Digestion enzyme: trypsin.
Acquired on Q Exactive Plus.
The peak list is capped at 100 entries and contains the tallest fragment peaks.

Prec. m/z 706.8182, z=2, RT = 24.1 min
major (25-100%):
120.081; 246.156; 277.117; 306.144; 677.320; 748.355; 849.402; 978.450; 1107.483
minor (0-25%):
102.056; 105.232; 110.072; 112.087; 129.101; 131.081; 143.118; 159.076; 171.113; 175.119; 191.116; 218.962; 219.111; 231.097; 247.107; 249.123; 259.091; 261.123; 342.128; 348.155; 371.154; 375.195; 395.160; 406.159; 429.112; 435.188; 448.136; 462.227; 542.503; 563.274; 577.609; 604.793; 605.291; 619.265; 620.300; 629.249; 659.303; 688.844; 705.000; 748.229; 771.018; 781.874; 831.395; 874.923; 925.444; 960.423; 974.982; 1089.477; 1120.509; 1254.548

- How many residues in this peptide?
  A total of 14 residues.

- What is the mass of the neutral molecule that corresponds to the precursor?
  That works out to 1411.622 Da: (m/z − 1.00728) × 2.

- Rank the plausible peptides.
  SAFEETAGGTSEAR
Posterior probability: 0.99
Other candidates: nothing close

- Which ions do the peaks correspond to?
  102.056 = imm. E, 112.087 = imm. R-NH3, 120.081 = imm. F, 131.081 = a2, 159.076 = b2, 175.119 = y1, 191.116 = internal-AF-CO, 219.111 = internal-AF, 231.097 = internal-ET, 246.156 = y2, 249.123 = internal-FE-CO, 259.091 = internal-EE, 277.117 = internal-FE, 306.144 = b3, 348.155 = internal-AFE, 375.195 = y3, 406.159 = internal-FEE, 435.188 = b4, 462.227 = y4, 563.274 = y5, 619.265 = y12-NH3++, 620.300 = y6, 659.303 = y7-H2O, 677.320 = y7, 748.355 = y8, 831.395 = y9-H2O, 849.402 = y9, 960.423 = y10-H2O, 978.450 = y10, 1089.477 = y11-H2O, 1107.483 = y11, 1254.548 = y12

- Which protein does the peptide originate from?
  Glycerol-3-phosphate-acyltransferase (TGGT1_256980, S7UZ60), residues 189 to 202.

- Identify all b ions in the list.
  b2, b3 and b4.

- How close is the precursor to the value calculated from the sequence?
  The calculated m/z comes out at 706.8181, for an error of +0.2 ppm.